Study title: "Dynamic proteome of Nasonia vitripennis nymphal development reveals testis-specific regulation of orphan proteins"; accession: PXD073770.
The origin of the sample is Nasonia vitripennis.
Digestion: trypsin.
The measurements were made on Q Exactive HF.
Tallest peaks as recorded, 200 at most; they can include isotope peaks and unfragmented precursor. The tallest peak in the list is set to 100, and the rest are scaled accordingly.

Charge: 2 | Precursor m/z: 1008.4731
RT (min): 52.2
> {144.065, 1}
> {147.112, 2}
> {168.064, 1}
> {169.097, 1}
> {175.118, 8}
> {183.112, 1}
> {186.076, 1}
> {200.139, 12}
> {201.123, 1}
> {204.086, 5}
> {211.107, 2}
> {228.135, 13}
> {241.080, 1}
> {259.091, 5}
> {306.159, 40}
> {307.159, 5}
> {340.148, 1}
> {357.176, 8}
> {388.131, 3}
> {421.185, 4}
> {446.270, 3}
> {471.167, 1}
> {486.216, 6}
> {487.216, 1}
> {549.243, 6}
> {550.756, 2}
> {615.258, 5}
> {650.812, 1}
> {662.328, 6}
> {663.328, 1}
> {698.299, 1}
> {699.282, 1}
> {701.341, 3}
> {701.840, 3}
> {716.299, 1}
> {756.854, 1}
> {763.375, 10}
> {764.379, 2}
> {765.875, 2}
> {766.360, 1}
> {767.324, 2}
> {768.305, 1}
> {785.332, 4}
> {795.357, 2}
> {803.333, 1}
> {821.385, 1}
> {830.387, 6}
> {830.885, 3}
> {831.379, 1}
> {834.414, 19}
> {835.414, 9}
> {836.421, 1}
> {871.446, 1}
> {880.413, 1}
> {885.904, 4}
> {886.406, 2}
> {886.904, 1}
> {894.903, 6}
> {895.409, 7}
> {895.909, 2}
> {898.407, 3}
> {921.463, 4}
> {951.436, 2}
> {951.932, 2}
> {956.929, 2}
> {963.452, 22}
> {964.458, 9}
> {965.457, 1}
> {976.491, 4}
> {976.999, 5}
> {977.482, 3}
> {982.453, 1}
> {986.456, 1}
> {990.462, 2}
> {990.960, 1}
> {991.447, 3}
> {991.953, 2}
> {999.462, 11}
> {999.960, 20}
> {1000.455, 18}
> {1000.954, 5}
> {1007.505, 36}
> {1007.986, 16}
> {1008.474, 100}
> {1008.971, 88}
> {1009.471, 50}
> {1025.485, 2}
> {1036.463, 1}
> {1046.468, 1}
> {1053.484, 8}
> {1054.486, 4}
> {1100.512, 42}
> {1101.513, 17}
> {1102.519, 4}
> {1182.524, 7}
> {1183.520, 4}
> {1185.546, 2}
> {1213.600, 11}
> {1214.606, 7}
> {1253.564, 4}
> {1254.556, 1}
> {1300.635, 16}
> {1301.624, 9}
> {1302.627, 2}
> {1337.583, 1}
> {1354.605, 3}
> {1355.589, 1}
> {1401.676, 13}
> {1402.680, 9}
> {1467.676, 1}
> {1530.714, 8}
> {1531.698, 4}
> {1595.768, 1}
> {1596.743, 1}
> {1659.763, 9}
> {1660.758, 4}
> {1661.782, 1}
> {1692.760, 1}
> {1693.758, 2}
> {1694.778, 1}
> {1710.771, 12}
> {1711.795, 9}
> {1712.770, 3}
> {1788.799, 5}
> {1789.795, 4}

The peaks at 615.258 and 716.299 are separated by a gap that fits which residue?
That is a gap of 101.041, so it matches threonine (T) (residue mass 101.048).

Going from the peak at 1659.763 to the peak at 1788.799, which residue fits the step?
Gap: 129.036 | Match: glutamate (E) | Residue mass: 129.043

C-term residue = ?
It is arginine (R).

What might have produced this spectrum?
NLEEETSLHEATLQDMR
Confidence: secure

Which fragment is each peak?
1008.47 prec^2
1008.97 prec^2 M+1
1009.47 prec^2 M+2
1100.51 y_9
306.16 y_2
963.45 y_8
999.96 prec-NH3^2
834.41 y_7
1000.46 prec-NH3^2 M+1
1101.51 y_9 M+1
1300.64 y_11
1401.68 y_12
228.14 b_2
200.14 a_2
1710.77 b_15
999.46 prec-H2O^2
1213.60 y_10
763.38 y_6
835.41 y_7 M+1
1659.76 y_14
964.46 y_8 M+1
1402.68 y_12 M+1
175.12 y_1
1053.48 b_9
357.18 b_3
1530.71 y_13
895.41 y_15^2 M+1
1182.52 b_10
1214.61 y_10 M+1
894.90 y_15^2
486.22 b_4
830.39 y_14^2
662.33 y_5
549.24 y_4
307.16 y_2 M+1
1788.80 y_15
259.09 int. EE
1000.95 prec-NH3^2 M+2
615.26 b_5
885.90 y_15-H2O^2
1102.52 y_9 M+2
421.19 y_3
1660.76 y_14 M+1
1183.52 b_10 M+1
1054.49 b_9 M+1
785.33 b_7-H2O
1253.56 b_11
1789.80 y_15 M+1
1354.61 b_12
388.13 int. EEE
701.84 y_12^2 M+1
830.89 y_14^2 M+1
701.34 y_12^2
898.41 b_8-H2O
765.88 y_13^2
764.38 y_6 M+1
1025.49 a_9
550.76 y_9^2
1693.76 b_15-NH3
886.41 y_15-H2O^2 M+1
951.93 y_16^2 M+1
951.44 y_16^2
895.91 y_15^2 M+2
211.11 b_2-NH3
698.30 b_6-H2O
1467.68 b_13
965.46 y_8 M+2
1595.77 b_14
241.08 int. EE-H2O
650.81 y_11^2
1692.76 b_15-H2O
821.39 y_14-H2O^2
1337.58 b_12-NH3
663.33 y_5 M+1
836.42 y_7 M+2
831.38 y_14^2 M+2
886.90 y_15-H2O^2 M+2
1036.46 b_9-NH3
803.33 b_7
716.30 b_6
487.22 b_4 M+1
699.28 b_6-NH3
756.85 y_13-H2O^2
201.12 int. SL
340.15 b_3-NH3
183.11 int. SL-H2O